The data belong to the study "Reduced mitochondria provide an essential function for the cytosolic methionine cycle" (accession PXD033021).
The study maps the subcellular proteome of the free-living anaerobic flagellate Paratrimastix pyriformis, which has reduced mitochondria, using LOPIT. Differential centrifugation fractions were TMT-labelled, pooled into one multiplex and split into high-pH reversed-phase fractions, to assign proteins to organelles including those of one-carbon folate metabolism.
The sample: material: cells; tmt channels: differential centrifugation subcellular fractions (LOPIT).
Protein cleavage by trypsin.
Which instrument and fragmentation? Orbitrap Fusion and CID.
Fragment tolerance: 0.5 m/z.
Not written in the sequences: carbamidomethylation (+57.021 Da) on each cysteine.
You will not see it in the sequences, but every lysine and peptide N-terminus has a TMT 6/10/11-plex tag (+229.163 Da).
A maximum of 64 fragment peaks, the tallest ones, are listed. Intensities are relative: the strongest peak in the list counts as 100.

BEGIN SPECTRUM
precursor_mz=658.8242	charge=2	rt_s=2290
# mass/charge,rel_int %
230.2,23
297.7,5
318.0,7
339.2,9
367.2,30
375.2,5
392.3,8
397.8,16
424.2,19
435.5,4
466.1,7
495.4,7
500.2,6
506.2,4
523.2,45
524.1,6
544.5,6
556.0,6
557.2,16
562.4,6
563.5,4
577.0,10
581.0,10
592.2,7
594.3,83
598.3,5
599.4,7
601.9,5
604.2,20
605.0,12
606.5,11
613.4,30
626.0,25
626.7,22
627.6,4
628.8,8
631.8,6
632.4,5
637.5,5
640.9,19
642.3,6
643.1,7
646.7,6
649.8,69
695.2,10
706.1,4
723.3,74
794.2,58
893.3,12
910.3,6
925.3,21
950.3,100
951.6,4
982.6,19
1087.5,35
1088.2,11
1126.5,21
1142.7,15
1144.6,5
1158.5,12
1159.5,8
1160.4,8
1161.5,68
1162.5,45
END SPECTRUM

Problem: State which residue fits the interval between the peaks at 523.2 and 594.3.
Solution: The spacing of 71.1 matches alanine (A), whose residue mass is 71.0.

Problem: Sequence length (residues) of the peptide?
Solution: Residues: 10.

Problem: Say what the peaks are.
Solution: 392.3 is y3 +GCR | 297.7 is y5++ +AM | 794.2 is y7 +AE | 893.3 is y8 +V | 950.3 is y9 +G | 367.2 is b1 +H | 424.2 is b2 +G | 523.2 is b3 +V | 594.3 is b4 +A | 925.3 is b7 +EAM | 982.6 is b8 +G | 318.0 is y2-NH3 | 375.2 is y3-NH3 | 706.1 is y6-NH3 | 339.2 is a1 | 495.4 is a3 | 397.8 is y7++ or b6++ | 723.3 is y6 or b5 | 649.8 is precursor-H2O++ | 524.1 is b3 M+1

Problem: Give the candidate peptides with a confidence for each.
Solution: HGVAEAMGCR
Confidence in the match: 99%
Other contenders: n/a